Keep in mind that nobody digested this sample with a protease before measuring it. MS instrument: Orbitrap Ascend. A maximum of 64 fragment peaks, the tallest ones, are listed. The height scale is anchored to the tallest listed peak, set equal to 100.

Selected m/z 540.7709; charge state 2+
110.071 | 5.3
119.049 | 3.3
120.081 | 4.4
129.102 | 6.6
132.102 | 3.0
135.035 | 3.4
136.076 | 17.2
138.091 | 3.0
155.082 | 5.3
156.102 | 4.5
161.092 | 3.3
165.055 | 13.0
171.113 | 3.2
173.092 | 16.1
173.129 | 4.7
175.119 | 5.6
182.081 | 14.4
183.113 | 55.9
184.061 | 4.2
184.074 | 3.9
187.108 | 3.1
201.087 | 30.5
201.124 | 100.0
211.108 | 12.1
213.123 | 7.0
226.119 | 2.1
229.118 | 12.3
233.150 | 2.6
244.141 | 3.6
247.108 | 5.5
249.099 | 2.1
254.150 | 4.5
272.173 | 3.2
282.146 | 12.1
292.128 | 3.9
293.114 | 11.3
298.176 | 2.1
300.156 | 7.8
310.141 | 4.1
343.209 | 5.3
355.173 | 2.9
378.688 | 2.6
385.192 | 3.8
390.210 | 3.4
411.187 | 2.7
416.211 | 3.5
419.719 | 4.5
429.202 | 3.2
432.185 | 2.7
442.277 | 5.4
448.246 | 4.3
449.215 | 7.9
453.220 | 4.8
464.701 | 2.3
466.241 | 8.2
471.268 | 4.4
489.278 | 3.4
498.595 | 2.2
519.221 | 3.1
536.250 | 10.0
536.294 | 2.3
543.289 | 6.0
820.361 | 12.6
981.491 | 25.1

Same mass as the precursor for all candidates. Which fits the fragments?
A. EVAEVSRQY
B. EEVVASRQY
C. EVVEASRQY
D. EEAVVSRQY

Choice A, EVAEVSRQY. Matched b and y fragment ions: 6 for A, 3 for B, 4 for C and 4 for D.

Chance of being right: 99%
What each peak is:
immonium Y	136.076
internal VA	171.113
internal AE-CO	173.092
y_1	182.081
internal VS	187.108
internal AE	201.087
a_2	201.124
b_2-H2O	211.108
b_2	229.118
internal SR	244.141
b_3-H2O	282.146
y_2-H2O	292.128
y_2-NH3	293.114
b_3	300.156
y_2	310.141
internal VSR	343.209
b_4-H2O	411.187
b_4	429.202
y_3-NH3	449.215
y_3	466.241
internal VSRQ	471.268
y_4-NH3	536.250